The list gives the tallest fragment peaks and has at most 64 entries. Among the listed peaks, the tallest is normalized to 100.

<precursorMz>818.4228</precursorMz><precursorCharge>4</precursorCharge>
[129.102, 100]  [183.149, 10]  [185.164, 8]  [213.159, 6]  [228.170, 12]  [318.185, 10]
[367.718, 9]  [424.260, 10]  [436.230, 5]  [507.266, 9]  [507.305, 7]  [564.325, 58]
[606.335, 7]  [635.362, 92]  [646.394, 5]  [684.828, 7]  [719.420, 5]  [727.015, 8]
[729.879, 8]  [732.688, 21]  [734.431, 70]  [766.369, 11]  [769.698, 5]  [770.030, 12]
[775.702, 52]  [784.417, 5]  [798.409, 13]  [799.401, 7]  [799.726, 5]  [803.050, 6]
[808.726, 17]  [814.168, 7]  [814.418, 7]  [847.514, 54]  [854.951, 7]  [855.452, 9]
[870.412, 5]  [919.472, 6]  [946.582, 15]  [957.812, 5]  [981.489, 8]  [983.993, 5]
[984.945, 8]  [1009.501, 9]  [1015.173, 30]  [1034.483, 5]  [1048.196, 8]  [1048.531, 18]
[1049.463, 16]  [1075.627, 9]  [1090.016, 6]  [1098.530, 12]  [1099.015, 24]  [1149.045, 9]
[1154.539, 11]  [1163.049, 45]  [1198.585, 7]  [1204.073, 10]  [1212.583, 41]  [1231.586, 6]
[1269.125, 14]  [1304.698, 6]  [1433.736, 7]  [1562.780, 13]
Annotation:
507.305,y4
564.325,y5
635.362,y6
318.185,y6++
734.431,y7
367.718,y7++
847.514,y8
424.260,y8++
946.582,y9
1075.627,y10
1304.698,y12
1433.736,y13
1562.780,y14
957.812,y25+++
981.489,y26+++
1015.173,y27+++
1048.196,y28+++
228.170,b2
646.394,b6
729.879,b13++
798.409,b14++
854.951,b15++
919.472,b16++
983.993,b17++
1098.530,b19++
732.688,b19+++
1163.049,b20++
775.702,b20+++
1212.583,b21++
808.726,b21+++
1269.125,b22++
129.102,y1-H2O
1090.016,b19-NH3++
1154.539,b20-NH3++
1204.073,b21-NH3++
814.168,precursor-NH3++++
185.164,internal VL-CO
213.159,internal VL
814.418,precursor-NH3++++ isotope
855.452,b15++ isotope
1048.531,y28+++ isotope
Ranking:
1) KVTAFVPRDGC(+57.02)LNHIEENDEVLVAGFGRK - near certain, 99%
Molecular formula: C143H228N42O44S
Calculated monoisotopic mass: 3269.6615 Da
Matched intensity: 82%
Backbone bonds with an ion: 17 of 28
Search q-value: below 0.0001
Organism: Trichoplusia ni
Neutral mass: 3269.662 Da
Order not shown by the fragments: F5-V6, P7-N13, N18-D19, F26-K29

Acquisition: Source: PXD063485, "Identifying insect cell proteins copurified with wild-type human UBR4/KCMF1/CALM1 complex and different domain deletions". Sampled organism(s): Trichoplusia ni. Conditions of this sample: strain: High Five cells; material: purified recombinant human UBR4/KCMF1/CALM1 complex with copurified insect proteins; extract: HisTrap affinity and size-exclusion purification. Protein digestion was performed with trypsin. Data were collected with HCD fragmentation on Orbitrap Exploris 480.